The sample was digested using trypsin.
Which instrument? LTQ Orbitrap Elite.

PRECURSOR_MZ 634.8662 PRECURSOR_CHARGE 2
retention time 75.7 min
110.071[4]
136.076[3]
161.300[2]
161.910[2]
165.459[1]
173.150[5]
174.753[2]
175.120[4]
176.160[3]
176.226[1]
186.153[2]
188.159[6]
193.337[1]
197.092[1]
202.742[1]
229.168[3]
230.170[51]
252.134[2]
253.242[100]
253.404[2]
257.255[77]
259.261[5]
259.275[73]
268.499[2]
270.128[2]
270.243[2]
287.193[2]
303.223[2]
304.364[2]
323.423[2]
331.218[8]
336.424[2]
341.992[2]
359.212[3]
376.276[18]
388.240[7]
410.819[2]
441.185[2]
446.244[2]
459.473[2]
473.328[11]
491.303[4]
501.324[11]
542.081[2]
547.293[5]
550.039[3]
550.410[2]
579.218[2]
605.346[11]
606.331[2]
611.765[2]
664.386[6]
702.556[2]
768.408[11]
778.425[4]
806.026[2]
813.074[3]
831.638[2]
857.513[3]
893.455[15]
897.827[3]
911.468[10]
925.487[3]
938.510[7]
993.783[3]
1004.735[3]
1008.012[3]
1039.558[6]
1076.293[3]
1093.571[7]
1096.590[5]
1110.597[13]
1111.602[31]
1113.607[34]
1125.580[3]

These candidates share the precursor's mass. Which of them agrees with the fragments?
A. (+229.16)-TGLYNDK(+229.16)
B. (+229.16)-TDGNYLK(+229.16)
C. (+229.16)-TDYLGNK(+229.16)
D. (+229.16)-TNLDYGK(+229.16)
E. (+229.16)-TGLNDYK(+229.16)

It is A, (+229.16)-TGLYNDK(+229.16). Series b and y, matched ions: 11 for A, 5 for B, 5 for C, 4 for D and 7 for E.

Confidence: very strong, 99%
Identified fragments: 136.08 = immonium Y | 230.17 = whole tag | 303.22 = a1 | 331.22 = b1 | 376.28 = y1 | 388.24 = b2 | 473.33 = a3 | 491.30 = y2 | 501.32 = b3 | 605.35 = y3 | 664.39 = b4 | 768.41 = y4 | 778.43 = b5 | 893.46 = b6 | 938.51 = y6